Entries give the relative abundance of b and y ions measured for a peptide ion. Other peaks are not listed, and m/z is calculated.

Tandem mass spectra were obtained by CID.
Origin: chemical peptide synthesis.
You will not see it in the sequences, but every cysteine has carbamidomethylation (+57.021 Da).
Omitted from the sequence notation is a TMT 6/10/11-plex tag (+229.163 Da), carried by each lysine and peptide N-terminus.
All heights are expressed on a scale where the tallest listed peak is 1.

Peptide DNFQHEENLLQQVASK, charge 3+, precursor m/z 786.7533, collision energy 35
(345.197,0.030)[b1] (376.276,0.140)[y1] (436.217,0.050)[b5^2+] (445.269,0.010)[y6^2+] (463.308,0.270)[y2] (500.738,0.050)[b6^2+]
(501.811,0.020)[y7^2+] (534.345,0.710)[y3] (565.259,0.110)[b7^2+] (606.308,0.020)[b3] (615.374,0.010)[y9^2+] (622.281,0.230)[b8^2+]
(633.413,0.340)[y4] (678.823,1.000)[b9^2+] (734.367,0.070)[b4] (735.365,0.330)[b10^2+] (744.417,0.100)[y11^2+] (761.472,0.230)[y5]
(799.394,0.390)[b11^2+] (812.946,0.030)[y12^2+] (863.423,0.570)[b12^2+] (871.426,0.090)[b5] (889.530,0.270)[y6] (912.958,0.610)[b13^2+]
(948.476,0.280)[b14^2+] (950.510,0.010)[y14^2+] (991.992,0.100)[b15^2+] (1000.469,0.040)[b6] (1002.615,0.230)[y7] (1007.531,0.030)[y15^2+]
(1115.699,0.020)[y8] (1129.511,0.030)[b7] (1229.741,0.020)[y9] (1243.554,0.020)[b8] (1356.638,0.040)[b9] (1358.784,0.020)[y10]
(1469.722,0.060)[b10] (1597.781,0.010)[b11]

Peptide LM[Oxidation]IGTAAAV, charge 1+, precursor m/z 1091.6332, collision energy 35
(343.254,0.040)[b1] (490.290,0.120)[b2] (602.351,0.010)[y7] (603.374,0.150)[b3] (660.395,0.070)[b4] (749.386,0.030)[y8]
(761.443,0.200)[b5] (832.480,0.500)[b6] (903.517,0.850)[b7] (974.554,1.000)[b8]

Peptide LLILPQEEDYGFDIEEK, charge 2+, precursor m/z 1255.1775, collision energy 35
(376.276,0.030)[y1] (456.338,0.350)[b2] (505.318,0.100)[y2] (569.422,0.580)[b3] (634.361,0.040)[y3] (682.506,0.900)[b4]
(747.445,0.320)[y4] (862.472,0.080)[y5] (907.618,0.020)[b6] (914.428,0.150)[y13^2+] (970.970,0.020)[y14^2+] (1009.540,0.040)[y6]
(1036.660,0.080)[b7] (1066.562,0.160)[y7] (1165.703,0.070)[b8] (1229.625,0.440)[y8] (1280.730,0.280)[b9] (1344.652,0.060)[y9]
(1443.793,0.050)[b10] (1473.695,0.100)[y10] (1500.815,0.020)[b11] (1602.737,0.040)[y11] (1647.883,0.050)[b12] (1730.796,0.020)[y12]
(1762.910,0.160)[b13] (1827.849,1.000)[y13] (1875.994,0.030)[b14] (1940.933,0.260)[y14]

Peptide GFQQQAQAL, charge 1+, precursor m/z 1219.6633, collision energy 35
(434.260,0.040)[b2] (562.319,0.160)[b3] (690.377,0.260)[b4] (818.436,0.590)[b5] (889.473,0.560)[b6] (1017.531,1.000)[b7]
(1088.569,0.850)[b8]

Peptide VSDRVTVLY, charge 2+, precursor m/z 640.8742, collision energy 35
(295.165,0.060)[y2] (329.239,0.080)[b1] (344.203,0.080)[b4^2+] (394.234,0.030)[y3] (416.271,0.030)[b2] (433.243,0.010)[y7^2+]
(444.261,0.130)[b6^2+] (476.759,0.070)[y8^2+] (493.795,0.370)[b7^2+] (531.298,0.460)[b3] (550.337,1.000)[b8^2+] (687.399,0.020)[b4]
(750.451,0.460)[y6] (786.467,0.010)[b5] (865.478,0.020)[y7] (887.515,0.020)[b6] (952.510,0.220)[y8] (986.583,0.090)[b7]
(1099.667,0.050)[b8]

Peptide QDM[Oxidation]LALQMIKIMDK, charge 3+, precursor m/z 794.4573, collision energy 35
(376.276,0.833)[y1] (473.256,0.333)[b2] (546.846,0.167)[y5^2+] (622.343,0.167)[y3] (668.908,0.167)[y7^2+] (735.427,0.333)[y4]
(823.972,0.333)[b10^2+] (880.514,0.167)[b11^2+] (881.540,0.167)[y11^2+] (955.058,0.167)[y12^2+] (1003.548,1.000)[b13^2+]

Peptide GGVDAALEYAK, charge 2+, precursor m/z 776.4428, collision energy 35
(287.192,0.060)[b1] (344.213,0.040)[b2] (376.276,0.180)[y1] (443.282,0.110)[b3] (447.313,0.150)[y2] (558.308,1.000)[b4]
(610.376,0.380)[y3] (629.346,0.160)[b5] (700.383,0.280)[b6] (739.419,0.210)[y4] (813.467,0.150)[b7] (852.503,0.200)[y5]
(923.540,0.140)[y6] (942.509,0.260)[b8] (994.577,0.710)[y7] (1105.573,0.150)[b9] (1109.604,0.150)[y8] (1176.610,0.100)[b10]
(1265.694,0.030)[y10]

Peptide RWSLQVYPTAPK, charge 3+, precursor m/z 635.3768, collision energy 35
(237.168,0.040)[y2^2+] (371.737,0.160)[y5^2+] (376.276,0.060)[y1] (450.766,0.100)[b5^2+] (453.268,0.070)[y6^2+] (473.328,0.490)[y2]
(500.301,0.280)[b6^2+] (544.366,0.130)[y3] (572.351,0.020)[b2] (581.832,1.000)[b7^2+] (623.374,0.030)[y9^2+] (630.359,0.110)[b8^2+]
(645.413,0.070)[y4] (659.383,0.030)[b3] (680.882,0.110)[b9^2+] (716.401,0.290)[b10^2+] (742.466,0.470)[y5] (764.927,0.010)[b11^2+]
(772.467,0.030)[b4] (900.525,0.020)[b5] (905.529,0.030)[y6] (999.594,0.080)[b6] (1162.657,0.110)[b7]

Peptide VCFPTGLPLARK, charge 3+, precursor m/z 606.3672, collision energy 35
(188.642,0.020)[y1^2+] (302.211,0.030)[y3^2+] (329.239,0.160)[b1] (376.276,0.170)[y1] (407.279,0.120)[y5^2+] (463.821,0.020)[y6^2+]
(489.269,0.170)[b2] (492.332,0.050)[y7^2+] (532.377,0.010)[y2] (542.856,0.020)[y8^2+] (591.382,0.300)[y9^2+] (636.338,0.240)[b3]
(664.916,0.150)[y10^2+] (716.498,0.010)[y4] (721.413,0.120)[b11^2+] (744.932,1.000)[y11^2+] (813.551,0.180)[y5] (834.438,0.030)[b5]
(891.460,0.220)[b6] (983.656,0.020)[y7] (1004.544,0.200)[b7] (1084.704,0.010)[y8] (1181.757,0.090)[y9] (1328.825,0.010)[y10]

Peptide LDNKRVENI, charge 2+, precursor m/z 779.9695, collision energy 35
(315.682,0.020)[y5^2+] (343.254,0.050)[b1] (458.281,0.320)[b2] (465.295,0.020)[b4^2+] (543.345,0.190)[b5^2+] (551.333,0.700)[y7^2+]
(572.324,0.030)[b3] (592.879,0.060)[b6^2+] (608.846,0.080)[y8^2+] (630.357,0.030)[y5] (657.401,0.670)[b7^2+] (714.422,1.000)[b8^2+]
(929.582,0.020)[b4] (987.615,0.030)[y6] (1085.683,0.020)[b5] (1101.658,0.320)[y7] (1216.685,0.070)[y8]

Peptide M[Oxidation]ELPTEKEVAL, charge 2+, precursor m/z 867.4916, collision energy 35
(377.206,0.090)[b1] (459.279,0.020)[y6^2+] (506.248,0.230)[b2] (558.329,0.010)[y8^2+] (614.871,0.010)[y9^2+] (619.332,0.370)[b3]
(652.370,0.100)[b7^2+] (679.392,0.030)[y10^2+] (716.892,0.570)[b8^2+] (766.426,0.980)[b9^2+] (788.508,0.400)[y5] (801.944,1.000)[b10^2+]
(817.433,0.120)[b5] (917.551,0.050)[y6] (946.475,0.110)[b6] (1018.598,0.040)[y7] (1115.651,0.850)[y8] (1228.735,0.290)[y9]
(1303.733,0.010)[b7] (1357.778,0.110)[y10]

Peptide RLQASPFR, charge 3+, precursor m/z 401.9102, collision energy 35
(175.119,0.320)[y1] (193.639,0.080)[b1^2+] (210.124,0.120)[y3^2+] (250.181,0.020)[b2^2+] (253.640,0.040)[y4^2+] (314.211,0.090)[b3^2+]
(322.187,0.080)[y2] (349.729,0.070)[b4^2+] (353.188,0.030)[y6^2+] (386.271,0.050)[b1] (393.245,0.480)[b5^2+] (419.240,0.580)[y3]
(441.772,0.250)[b6^2+] (499.355,0.130)[b2] (506.272,0.380)[y4] (515.306,1.000)[b7^2+] (577.309,0.240)[y5] (627.414,0.010)[b3]
(698.451,0.010)[b4] (705.368,0.040)[y6] (785.483,0.030)[b5] (818.452,0.030)[y7]

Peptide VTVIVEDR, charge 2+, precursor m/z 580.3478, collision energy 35
(175.119,0.300)[y1] (290.146,0.760)[y2] (329.239,0.210)[b1] (419.188,0.020)[y3] (430.286,0.140)[b2] (518.257,0.060)[y4]
(529.355,0.320)[b3] (631.341,0.110)[y5] (642.439,0.520)[b4] (730.409,0.100)[y6] (741.507,0.460)[b5] (831.457,0.490)[y7]
(870.550,1.000)[b6] (985.577,0.780)[b7]